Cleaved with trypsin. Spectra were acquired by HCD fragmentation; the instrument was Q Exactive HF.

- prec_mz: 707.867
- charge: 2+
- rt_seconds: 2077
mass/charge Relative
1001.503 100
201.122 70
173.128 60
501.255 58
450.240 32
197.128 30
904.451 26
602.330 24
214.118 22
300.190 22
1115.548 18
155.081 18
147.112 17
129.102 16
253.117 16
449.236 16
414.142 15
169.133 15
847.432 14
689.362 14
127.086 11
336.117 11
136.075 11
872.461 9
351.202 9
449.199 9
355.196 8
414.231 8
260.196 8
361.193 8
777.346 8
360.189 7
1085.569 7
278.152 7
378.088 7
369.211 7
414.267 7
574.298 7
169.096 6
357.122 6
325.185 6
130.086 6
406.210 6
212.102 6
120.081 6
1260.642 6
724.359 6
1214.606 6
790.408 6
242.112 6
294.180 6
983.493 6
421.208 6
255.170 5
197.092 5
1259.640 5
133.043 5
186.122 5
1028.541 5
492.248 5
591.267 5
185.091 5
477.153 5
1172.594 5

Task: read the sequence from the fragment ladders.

Precursor m/z 707.867, charge 2+, neutral mass 1413.719 Da.

Beginning at water plus a proton (19.018), read the y ions from the C-terminus:
y1 147.112: +128.094 = K
y2 278.152: +131.040 = M
y3 406.210: +128.058 = Q
y5 602.330: +196.120 = a gap, perhaps P + V
y6 689.362: +87.032 = S
y7 790.408: +101.046 = T
y8 847.432: +57.024 = G
y9 904.451: +57.019 = G
y10 1001.503: +97.052 = P
y11 1115.548: +114.045 = N
y12 1214.606: +99.058 = V
Spacing between the final y ion and MH+: 200.12 = a gap, perhaps L/I + S, or T + V

The b series is read from the N-terminus and starts from a proton (1.007):
b2 201.122: +200.115 = a gap, perhaps L/I + S, or T + V
b3 300.190: +99.068 = V
b4 414.231: +114.041 = N

Together the steps give [gap 200.115]VNPGGTS[gap 196.120]QMK, with each open stretch written as its mass.

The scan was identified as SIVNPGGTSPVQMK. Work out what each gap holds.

200.115 Da is SI, whose residues add up to 200.116.
196.120 Da is PV, whose residues add up to 196.121.
Calculated mass 1413.729 Da; observed 1413.719 Da.

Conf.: high, 99%
Identified fragments: 147.112 (y1); 278.152 (y2); 406.210 (y3); 602.330 (y5); 689.362 (y6); 790.408 (y7); 847.432 (y8); 904.451 (y9); 1001.503 (y10); 501.255 (y10^2); 1115.548 (y11); 1214.606 (y12); 201.122 (b2); 300.190 (b3); 414.231 (b4); 129.102 (y1-18); 130.086 (y1-17); 983.493 (y10-18); 492.248 (y10-18^2); 173.128 (a2); 127.086 (PG-28 internal); 155.081 (PG internal); 169.133 (PV-28 internal); 185.091 (SP internal); 186.122 (VN-28 internal); 197.128 (PV internal); 212.102 (NP internal); 214.118 (VN internal); 325.185 (PVQ internal)